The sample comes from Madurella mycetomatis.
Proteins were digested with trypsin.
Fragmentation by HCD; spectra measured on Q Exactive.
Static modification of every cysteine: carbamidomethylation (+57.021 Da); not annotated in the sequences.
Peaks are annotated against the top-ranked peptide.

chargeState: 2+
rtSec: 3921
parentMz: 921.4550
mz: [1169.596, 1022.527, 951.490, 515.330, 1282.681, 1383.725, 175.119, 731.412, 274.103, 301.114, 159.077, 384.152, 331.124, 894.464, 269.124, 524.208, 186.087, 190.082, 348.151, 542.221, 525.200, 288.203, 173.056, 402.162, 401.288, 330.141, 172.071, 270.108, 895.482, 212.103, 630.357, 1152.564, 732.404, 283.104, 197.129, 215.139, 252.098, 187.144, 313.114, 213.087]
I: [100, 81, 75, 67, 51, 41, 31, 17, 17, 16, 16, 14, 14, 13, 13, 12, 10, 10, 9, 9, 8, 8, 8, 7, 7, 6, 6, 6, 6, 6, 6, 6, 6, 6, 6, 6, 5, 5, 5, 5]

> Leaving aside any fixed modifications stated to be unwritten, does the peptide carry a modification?
No modification to report.

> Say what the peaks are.
175.119	y1 +R
288.203	y2 +I
401.288	y3 +I
515.330	y4 +N
630.357	y5 +D
894.464	y7 +YT
951.490	y8 +G
1022.527	y9 +A
1169.596	y10 +F
1282.681	y11 +L
1383.725	y12 +T
159.077	b2 +SA
274.103	b3 +D
331.124	b4 +G
1152.564	y10-NH3
313.114	b4-H2O
542.221	b6-H2O
173.056	internal DG
186.087	internal GQ
187.144	internal TL-CO
197.129	internal TL-H2O
215.139	internal TL
301.114	internal DGQ
402.162	internal DGQT

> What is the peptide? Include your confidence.
SADGQTLFAGYTDNIIR
Est. probability: 99%

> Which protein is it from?
Guanine nucleotide-binding protein subunit beta-like protein (MMYC01_202663, A0A175WCS6), residues 292 to 308.